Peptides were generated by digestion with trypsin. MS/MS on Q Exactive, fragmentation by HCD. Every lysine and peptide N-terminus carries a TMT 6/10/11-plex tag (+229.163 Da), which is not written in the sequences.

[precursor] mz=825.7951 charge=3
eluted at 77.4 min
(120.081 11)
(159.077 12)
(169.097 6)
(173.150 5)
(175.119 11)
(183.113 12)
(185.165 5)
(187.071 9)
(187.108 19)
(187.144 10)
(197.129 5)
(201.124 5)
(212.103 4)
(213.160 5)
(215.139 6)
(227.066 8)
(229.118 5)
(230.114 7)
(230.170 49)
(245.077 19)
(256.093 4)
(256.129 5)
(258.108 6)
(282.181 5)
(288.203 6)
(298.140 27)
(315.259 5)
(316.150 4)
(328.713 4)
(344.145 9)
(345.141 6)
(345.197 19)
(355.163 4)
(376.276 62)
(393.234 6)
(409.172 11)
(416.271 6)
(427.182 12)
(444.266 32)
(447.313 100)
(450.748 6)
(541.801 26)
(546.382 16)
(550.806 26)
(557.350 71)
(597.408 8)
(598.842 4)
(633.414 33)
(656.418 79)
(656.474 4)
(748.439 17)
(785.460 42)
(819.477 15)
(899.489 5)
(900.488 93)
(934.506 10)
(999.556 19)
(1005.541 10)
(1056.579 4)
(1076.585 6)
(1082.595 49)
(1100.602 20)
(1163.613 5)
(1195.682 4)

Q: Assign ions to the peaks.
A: 159.077 (SA internal); 169.097 (VS-H2O internal); 183.113 (VT-H2O internal); 185.165 (VL-CO internal); 187.071 (AD internal); 187.108 (VS internal); 187.144 (TI-CO internal); 197.129 (TI-H2O internal); 201.124 (VT internal); 212.103 (SAA-H2O internal); 213.160 (VL internal); 215.139 (TI internal); 227.066 (ED-H2O internal); 229.118 (VE internal); 230.114 (SAA internal); 230.170 (cleaved tag); 245.077 (ED internal); 258.108 (AAD internal); 298.140 (DVT-H2O internal); 316.150 (DVT internal); 344.145 (VED internal); 345.141 (SAAD internal); 345.197 (b1); 376.276 (y1); 416.271 (a2); 444.266 (b2); 447.313 (y2); 546.382 (y3); 557.350 (b3); 633.414 (y4); 656.418 (b4); 748.439 (y5); 785.460 (b5); 819.477 (y6); 900.488 (b6); 934.506 (y7); 999.556 (b7); 1005.541 (y8); 1076.585 (y9); 1082.595 (b8-H2O); 1100.602 (b8); 1163.613 (y10); 1195.682 (b9-H2O)

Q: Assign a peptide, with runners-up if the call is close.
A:
1) DVLVEDVTIVSAADADSVAK (confidence 0.99)

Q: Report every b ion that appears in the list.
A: b1, b2, b3, b4, b5, b6, b7 and b8.

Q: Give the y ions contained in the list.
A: y1, y2, y3, y4, y5, y6, y7, y8, y9 and y10.

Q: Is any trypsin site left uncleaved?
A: It has none.

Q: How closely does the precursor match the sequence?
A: m/z calculated: 825.7913. Resulting error: +4.6 ppm.